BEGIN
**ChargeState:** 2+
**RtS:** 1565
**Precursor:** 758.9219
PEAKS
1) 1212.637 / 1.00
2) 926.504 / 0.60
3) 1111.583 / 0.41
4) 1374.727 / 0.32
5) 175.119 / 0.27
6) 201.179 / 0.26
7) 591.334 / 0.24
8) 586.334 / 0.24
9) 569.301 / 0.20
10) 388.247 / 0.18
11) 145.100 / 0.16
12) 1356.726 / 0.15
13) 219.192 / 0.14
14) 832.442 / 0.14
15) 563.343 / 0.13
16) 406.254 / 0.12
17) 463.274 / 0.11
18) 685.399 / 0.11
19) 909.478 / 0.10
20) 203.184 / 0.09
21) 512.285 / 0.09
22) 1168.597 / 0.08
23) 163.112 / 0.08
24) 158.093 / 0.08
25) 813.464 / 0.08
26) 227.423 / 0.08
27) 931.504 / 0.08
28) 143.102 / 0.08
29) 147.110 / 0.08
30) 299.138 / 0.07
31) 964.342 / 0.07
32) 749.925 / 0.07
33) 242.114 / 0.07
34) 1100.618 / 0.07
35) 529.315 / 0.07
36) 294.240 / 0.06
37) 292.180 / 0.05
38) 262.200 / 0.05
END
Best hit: [iTRAQ8plex]-TGQP[Oxidation]GAVGP[Oxidation]AGIR
Confidence: 75%
Observed mass: 1515.829 Da
Interpreted peaks: 158.093 [y1-NH3]; 175.119 [y1]; 242.114 [int. QP[Oxidation]]; 406.254 [b1]; 463.274 [b2]; 512.285 [y5-NH3]; 529.315 [y5]; 563.343 [a3]; 569.301 [y6-NH3]; 586.334 [y6]; 591.334 [b3]; 685.399 [y7]; 749.925 [precursor-H2O++]; 813.464 [y9]; 832.442 [b6]; 909.478 [y10-NH3]; 926.504 [y10]; 931.504 [b7]; 1111.583 [y12]; 1212.637 [b11-NH3]

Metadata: The biological source of the sample is Capra hircus. Sample details: strain: Anhui white goat; material: ovary; itraq mix: prepubertal and pubertal ovaries. Protease used: trypsin. Mass spectrometer used: Q Exactive HF.